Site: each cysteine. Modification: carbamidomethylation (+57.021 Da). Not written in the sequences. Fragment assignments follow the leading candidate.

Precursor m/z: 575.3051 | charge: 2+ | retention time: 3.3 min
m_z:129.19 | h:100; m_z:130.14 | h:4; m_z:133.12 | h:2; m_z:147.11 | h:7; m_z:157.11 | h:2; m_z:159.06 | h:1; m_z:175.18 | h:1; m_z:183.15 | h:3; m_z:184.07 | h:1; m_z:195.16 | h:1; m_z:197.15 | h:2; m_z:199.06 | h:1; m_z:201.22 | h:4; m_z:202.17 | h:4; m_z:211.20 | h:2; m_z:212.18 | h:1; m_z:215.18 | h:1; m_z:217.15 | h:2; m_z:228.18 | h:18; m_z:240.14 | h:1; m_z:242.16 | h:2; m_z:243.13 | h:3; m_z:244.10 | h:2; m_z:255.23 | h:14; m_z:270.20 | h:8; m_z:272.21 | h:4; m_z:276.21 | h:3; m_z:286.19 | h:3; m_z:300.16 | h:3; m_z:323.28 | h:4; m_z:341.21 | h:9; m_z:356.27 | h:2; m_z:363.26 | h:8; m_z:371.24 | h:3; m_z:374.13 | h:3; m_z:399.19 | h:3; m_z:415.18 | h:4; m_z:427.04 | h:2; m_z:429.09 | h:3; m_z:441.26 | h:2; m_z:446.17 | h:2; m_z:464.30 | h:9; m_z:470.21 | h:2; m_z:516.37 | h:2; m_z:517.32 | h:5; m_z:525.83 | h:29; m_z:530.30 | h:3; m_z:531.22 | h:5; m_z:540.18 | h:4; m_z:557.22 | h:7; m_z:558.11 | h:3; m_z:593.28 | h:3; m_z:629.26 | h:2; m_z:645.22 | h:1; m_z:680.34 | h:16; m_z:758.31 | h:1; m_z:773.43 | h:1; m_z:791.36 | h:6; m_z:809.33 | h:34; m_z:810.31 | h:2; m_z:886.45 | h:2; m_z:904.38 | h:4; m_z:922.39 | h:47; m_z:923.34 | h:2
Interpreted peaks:
| m/z | ion |
|---|---|
| 147.11 | y1 |
| 276.21 | y2 |
| 363.26 | y3 |
| 464.30 | y4 |
| 593.28 | y5 |
| 680.34 | y6 |
| 809.33 | y7 |
| 922.39 | y8 |
| 525.83 | y9 2+ |
| 228.18 | b2 |
| 341.21 | b3 |
| 470.21 | b4 |
| 557.22 | b5 |
| 129.19 | y1-H2O |
| 791.36 | y7-H2O |
| 904.38 | y8-H2O |
| 323.28 | b3-H2O |
| 270.20 | b5-H2O 2+ |
| 558.11 | b5 iso1 |
| 810.31 | y7 iso1 |
| 923.34 | y8 iso1 |
Sequences that fit:
  VKIESETSEK 99%
PTMs: none
Mass error: +2.7 ppm
Intensity explained: 73%
Bond coverage: 9 of 9
Observed mass: 1148.596 Da
Order taken from the database: none

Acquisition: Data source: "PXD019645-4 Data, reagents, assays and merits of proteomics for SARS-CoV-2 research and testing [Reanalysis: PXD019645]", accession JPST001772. Spectral libraries for DIA and PRM assays of viral proteins were also generated. The enzyme used for digestion was trypsin. MS/MS acquired on Orbitrap Fusion Lumos. Fragment m/z values are accurate only to about 0.5.